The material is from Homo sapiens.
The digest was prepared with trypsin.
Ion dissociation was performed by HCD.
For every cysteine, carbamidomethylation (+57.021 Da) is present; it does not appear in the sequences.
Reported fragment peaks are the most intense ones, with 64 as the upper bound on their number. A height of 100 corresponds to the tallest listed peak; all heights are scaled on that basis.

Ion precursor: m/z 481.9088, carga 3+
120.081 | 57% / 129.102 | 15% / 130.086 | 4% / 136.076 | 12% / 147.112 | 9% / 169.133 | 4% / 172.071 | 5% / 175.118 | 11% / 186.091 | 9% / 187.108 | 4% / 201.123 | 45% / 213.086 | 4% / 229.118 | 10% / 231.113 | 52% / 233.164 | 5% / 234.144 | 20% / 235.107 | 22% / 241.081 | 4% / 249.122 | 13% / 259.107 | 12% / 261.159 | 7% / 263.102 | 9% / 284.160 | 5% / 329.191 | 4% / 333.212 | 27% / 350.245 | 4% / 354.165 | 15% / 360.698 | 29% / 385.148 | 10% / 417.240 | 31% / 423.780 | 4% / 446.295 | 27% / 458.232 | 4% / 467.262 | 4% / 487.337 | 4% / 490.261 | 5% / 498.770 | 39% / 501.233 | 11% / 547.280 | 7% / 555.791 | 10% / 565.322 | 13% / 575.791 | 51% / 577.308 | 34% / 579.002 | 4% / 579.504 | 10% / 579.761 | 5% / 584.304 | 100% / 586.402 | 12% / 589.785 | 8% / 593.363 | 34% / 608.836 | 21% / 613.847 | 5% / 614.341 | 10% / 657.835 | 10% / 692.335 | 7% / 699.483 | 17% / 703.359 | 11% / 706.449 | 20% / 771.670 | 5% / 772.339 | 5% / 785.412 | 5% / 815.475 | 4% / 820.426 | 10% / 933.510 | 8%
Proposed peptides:
- EFGNYLFRQNR [confident, 99%]
Modified residues: none
Calculated monoisotopic mass: 1442.7055 Da
Mass error: -0.6 ppm
Intensity explained: 42%
Bond coverage: 7 of 10
Observed mass: 1442.705 Da
Order not fixed by the main ion series: F7-N10
Annotation:
120.081 | 57% = imm. F / 129.102 | 15% = n/a / 130.086 | 4% = n/a / 136.076 | 12% = imm. Y / 147.112 | 9% = n/a / 169.133 | 4% = n/a / 172.071 | 5% = internal GN / 175.118 | 11% = y1 / 186.091 | 9% = n/a / 187.108 | 4% = n/a / 201.123 | 45% = n/a / 213.086 | 4% = n/a / 229.118 | 10% = n/a / 231.113 | 52% = n/a / 233.164 | 5% = internal LF-CO / 234.144 | 20% = n/a / 235.107 | 22% = n/a / 241.081 | 4% = n/a / 249.122 | 13% = a2 / 259.107 | 12% = b2-H2O / 261.159 | 7% = internal LF / 263.102 | 9% = n/a / 284.160 | 5% = n/a / 329.191 | 4% = n/a / 333.212 | 27% = n/a / 350.245 | 4% = n/a / 354.165 | 15% = n/a / 360.698 | 29% = y5^2 / 385.148 | 10% = n/a / 417.240 | 31% = y6^2 / 423.780 | 4% = n/a / 446.295 | 27% = n/a / 458.232 | 4% = n/a / 467.262 | 4% = n/a / 487.337 | 4% = n/a / 490.261 | 5% = y7-NH3^2 / 498.770 | 39% = y7^2 / 501.233 | 11% = n/a / 547.280 | 7% = y8-NH3^2 / 555.791 | 10% = y8^2 / 565.322 | 13% = n/a / 575.791 | 51% = y9-NH3^2 / 577.308 | 34% = n/a / 579.002 | 4% = n/a / 579.504 | 10% = n/a / 579.761 | 5% = n/a / 584.304 | 100% = y9^2 / 586.402 | 12% = n/a / 589.785 | 8% = n/a / 593.363 | 34% = n/a / 608.836 | 21% = n/a / 613.847 | 5% = n/a / 614.341 | 10% = n/a / 657.835 | 10% = y10^2 / 692.335 | 7% = n/a / 699.483 | 17% = n/a / 703.359 | 11% = y5-NH3 / 706.449 | 20% = n/a / 771.670 | 5% = n/a / 772.339 | 5% = n/a / 785.412 | 5% = n/a / 815.475 | 4% = n/a / 820.426 | 10% = n/a / 933.510 | 8% = n/a